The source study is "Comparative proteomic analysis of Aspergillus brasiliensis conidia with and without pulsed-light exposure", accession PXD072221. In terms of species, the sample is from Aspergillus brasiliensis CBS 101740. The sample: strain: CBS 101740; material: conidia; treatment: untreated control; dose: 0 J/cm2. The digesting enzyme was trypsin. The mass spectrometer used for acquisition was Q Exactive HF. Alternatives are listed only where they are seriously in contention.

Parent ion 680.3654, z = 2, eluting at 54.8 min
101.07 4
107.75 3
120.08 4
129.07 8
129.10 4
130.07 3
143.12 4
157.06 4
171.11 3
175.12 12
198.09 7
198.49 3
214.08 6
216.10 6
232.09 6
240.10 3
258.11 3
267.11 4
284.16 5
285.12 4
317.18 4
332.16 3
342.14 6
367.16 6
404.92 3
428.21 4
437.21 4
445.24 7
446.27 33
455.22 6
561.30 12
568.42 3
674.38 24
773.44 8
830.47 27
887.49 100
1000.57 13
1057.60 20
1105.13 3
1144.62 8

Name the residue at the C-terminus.
Arginine (R)

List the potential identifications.
GASSGLGGVIDGTLR, 99%

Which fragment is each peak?
mz,ion
175.12,y(1)
446.27,y(4)
561.30,y(5)
674.38,y(6)
773.44,y(7)
830.47,y(8)
887.49,y(9)
1000.57,y(10)
1057.60,y(11)
1144.62,y(12)
129.07,b(2)
216.10,b(3)
198.09,b(3)-H2O
285.12,b(4)-H2O
342.14,b(5)-H2O
455.22,b(6)-H2O
101.07,a(2)
143.12,int(GL-CO)
171.11,int(GL)
214.08,int(SSG-H2O)
232.09,int(SSG)

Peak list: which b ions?
b2 and b3.

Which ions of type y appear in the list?
y1, y4, y5, y6, y7, y8, y9, y10, y11 and y12.

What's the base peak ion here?
m/z: 887.49 | Ion: y(9) | Description: the last 9 residues (GGVIDGTLR), charge 1+